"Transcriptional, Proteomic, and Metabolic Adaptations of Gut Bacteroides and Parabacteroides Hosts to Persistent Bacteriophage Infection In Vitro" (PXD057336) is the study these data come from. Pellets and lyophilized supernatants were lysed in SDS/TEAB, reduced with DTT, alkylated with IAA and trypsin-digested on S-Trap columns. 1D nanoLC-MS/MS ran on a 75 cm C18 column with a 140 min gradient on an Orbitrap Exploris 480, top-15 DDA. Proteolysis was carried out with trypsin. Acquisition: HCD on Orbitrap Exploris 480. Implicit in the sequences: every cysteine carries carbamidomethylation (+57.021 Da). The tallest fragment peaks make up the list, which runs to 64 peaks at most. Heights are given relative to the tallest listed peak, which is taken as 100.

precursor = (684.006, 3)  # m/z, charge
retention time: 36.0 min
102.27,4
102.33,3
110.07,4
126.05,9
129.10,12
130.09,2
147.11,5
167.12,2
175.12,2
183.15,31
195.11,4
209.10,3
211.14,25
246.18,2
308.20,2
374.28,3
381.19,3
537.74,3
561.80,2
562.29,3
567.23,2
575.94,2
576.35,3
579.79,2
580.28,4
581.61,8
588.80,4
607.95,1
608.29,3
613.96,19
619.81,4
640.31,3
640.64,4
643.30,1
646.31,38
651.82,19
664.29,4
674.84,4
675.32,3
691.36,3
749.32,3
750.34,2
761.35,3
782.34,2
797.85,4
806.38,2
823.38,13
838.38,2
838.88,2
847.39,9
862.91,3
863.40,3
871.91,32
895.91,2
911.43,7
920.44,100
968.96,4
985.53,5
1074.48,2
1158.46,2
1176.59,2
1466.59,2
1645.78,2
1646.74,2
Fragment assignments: 147.11 -> y1, 246.18 -> y2, 374.28 -> y3, 691.36 -> y6, 806.38 -> y7, 920.44 -> y8, 1176.59 -> y10, 588.80 -> y10^2, 646.31 -> y11^2, 1645.78 -> y14, 823.38 -> y14^2, 871.91 -> y15^2, 581.61 -> y15^3, 613.96 -> y16^3, 968.96 -> y17^2, 211.14 -> b2, 308.20 -> b3, 838.88 -> b15^2, 129.10 -> y1-18, 130.09 -> y1-17, 579.79 -> y10-18^2, 580.28 -> y10-17^2, 862.91 -> y15-18^2, 863.40 -> y15-17^2, 911.43 -> y16-18^2, 183.15 -> a2, 167.12 -> int PP-28, 195.11 -> int PP, 664.29 -> int PPPEQD
What it could be: {"LPPPPEQDQKNDDSDKVK": "99%"}
Mods: none
Formula: C87H140N24O33
Monoisotopic mass: 2049.0015 Da
Share of listed intensity explained: 73%
Stretches of unproven order: P5-Q7, Q9-K10, D13-D15